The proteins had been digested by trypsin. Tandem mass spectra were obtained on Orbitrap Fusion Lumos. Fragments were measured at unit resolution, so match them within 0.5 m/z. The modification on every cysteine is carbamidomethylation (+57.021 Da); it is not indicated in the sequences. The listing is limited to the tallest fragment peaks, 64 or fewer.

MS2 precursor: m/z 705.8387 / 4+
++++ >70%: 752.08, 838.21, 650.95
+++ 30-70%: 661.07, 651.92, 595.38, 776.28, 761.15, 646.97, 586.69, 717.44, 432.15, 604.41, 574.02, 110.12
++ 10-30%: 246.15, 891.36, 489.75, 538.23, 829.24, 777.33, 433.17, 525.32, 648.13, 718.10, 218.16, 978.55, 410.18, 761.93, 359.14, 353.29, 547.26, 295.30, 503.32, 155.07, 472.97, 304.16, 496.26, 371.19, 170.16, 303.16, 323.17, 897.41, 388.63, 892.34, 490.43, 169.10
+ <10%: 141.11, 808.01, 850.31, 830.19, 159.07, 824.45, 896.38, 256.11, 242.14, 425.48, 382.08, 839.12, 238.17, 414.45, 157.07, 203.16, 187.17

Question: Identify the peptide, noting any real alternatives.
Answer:
#1 NMLHQSNAHSSILSPGPASDASADERK (0.99)

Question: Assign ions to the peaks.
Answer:
* 838.21 = b16++
* 650.95 = y13++
* 661.07 = b12++
* 776.28 = y7
* 761.15 = b14++
* 717.44 = b13++
* 432.15 = y3
* 604.41 = b11++
* 574.02 = y11++
* 110.12 = H immonium
* 246.15 = b2
* 891.36 = y8
* 489.75 = y9++
* 777.33 = y7 isotope
* 525.32 = y10++
* 218.16 = a2
* 978.55 = y9
* 359.14 = b3
* 353.29 = y6++
* 547.26 = y4
* 496.26 = b4
* 303.16 = y2
* 388.63 = y7++
* 892.34 = y8 isotope
* 896.38 = b8

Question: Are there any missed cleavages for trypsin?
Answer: The count is 1, after R26.

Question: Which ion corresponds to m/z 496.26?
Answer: The peak at m/z 496.26 is b4: the first 4 residues (NMLH), charge 1+.